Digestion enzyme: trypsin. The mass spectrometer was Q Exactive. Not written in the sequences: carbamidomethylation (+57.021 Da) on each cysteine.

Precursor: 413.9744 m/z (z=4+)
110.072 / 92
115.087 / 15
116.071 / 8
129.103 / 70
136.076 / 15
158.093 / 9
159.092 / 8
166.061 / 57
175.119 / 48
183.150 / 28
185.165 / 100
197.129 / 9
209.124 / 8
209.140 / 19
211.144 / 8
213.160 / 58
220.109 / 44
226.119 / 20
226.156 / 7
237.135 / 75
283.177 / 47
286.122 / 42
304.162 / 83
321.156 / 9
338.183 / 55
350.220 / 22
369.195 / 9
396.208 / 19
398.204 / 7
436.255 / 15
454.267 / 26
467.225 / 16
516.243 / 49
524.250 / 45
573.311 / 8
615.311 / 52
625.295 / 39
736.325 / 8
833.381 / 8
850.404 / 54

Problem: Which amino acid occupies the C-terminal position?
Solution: Arginine, i.e. R.

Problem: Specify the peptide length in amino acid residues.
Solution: Residues: 14.

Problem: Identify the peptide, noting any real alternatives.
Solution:
- LVHPLKDPQTGEYR (confidence 0.99)

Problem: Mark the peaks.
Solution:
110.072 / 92 [immonium H]
115.087 / 15 [unassigned]
116.071 / 8 [unassigned]
129.103 / 70 [unassigned]
136.076 / 15 [immonium Y]
158.093 / 9 [y1-NH3]
159.092 / 8 [unassigned]
166.061 / 57 [unassigned]
175.119 / 48 [y1]
183.150 / 28 [internal PL-CO]
185.165 / 100 [a2]
197.129 / 9 [unassigned]
209.124 / 8 [unassigned]
209.140 / 19 [internal VH-CO]
211.144 / 8 [internal PL]
213.160 / 58 [b2]
220.109 / 44 [unassigned]
226.119 / 20 [internal PQ]
226.156 / 7 [unassigned]
237.135 / 75 [internal VH]
283.177 / 47 [unassigned]
286.122 / 42 [unassigned]
304.162 / 83 [unassigned]
321.156 / 9 [y2-NH3]
338.183 / 55 [y2]
350.220 / 22 [b3]
369.195 / 9 [unassigned]
396.208 / 19 [unassigned]
398.204 / 7 [unassigned]
436.255 / 15 [unassigned]
454.267 / 26 [internal PLKD]
467.225 / 16 [y3]
516.243 / 49 [unassigned]
524.250 / 45 [y4]
573.311 / 8 [unassigned]
615.311 / 52 [unassigned]
625.295 / 39 [y5]
736.325 / 8 [y6-NH3]
833.381 / 8 [y7-NH3]
850.404 / 54 [y7]

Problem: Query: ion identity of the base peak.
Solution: The ion a2 gives the peak at m/z 185.165; it corresponds to the first 2 residues (LV), charge 1+, minus CO.

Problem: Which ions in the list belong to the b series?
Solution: b2 and b3.